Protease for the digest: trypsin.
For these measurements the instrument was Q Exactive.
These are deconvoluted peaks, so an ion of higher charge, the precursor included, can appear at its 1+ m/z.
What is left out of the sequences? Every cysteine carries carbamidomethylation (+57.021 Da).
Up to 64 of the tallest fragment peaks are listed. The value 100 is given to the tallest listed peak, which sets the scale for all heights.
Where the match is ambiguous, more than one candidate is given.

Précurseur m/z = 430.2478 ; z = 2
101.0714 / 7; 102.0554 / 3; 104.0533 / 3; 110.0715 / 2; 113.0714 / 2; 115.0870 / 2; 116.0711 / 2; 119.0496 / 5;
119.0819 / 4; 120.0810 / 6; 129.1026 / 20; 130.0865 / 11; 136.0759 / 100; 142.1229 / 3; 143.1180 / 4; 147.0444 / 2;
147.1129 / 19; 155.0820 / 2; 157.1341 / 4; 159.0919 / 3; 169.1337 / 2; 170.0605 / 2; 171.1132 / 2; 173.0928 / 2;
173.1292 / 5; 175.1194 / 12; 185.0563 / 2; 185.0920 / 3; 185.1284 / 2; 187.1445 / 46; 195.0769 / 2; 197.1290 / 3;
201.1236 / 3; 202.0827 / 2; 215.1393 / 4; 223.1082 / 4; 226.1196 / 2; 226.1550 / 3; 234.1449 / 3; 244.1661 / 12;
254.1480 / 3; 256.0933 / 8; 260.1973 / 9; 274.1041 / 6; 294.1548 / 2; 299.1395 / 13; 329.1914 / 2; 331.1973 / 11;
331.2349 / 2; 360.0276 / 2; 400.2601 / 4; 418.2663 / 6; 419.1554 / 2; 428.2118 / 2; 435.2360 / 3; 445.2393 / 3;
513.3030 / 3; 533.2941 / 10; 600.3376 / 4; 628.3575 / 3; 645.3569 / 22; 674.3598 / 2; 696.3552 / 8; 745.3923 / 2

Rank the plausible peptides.
TISINSPK (prob. 99%)

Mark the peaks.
{"y1-H2O": 129.1026, "y1-NH3": 130.0865, "y1": 147.1129, "a2": 187.1445, "b2-H2O": 197.1290, "b2": 215.1393, "y2-H2O": 226.1550, "y2": 244.1661, "y3": 331.1973, "y4-NH3": 428.2118, "y4": 445.2393, "y6": 645.3569, "b7-NH3": 696.3552}

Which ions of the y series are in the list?
y1, y2, y3, y4 and y6.

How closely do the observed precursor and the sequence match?
By calculation the m/z is 430.2478, which means an error of 0.0 ppm.

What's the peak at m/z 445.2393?
At m/z 445.2393 the ion is y4, which denotes the last 4 residues (NSPK), charge 1+.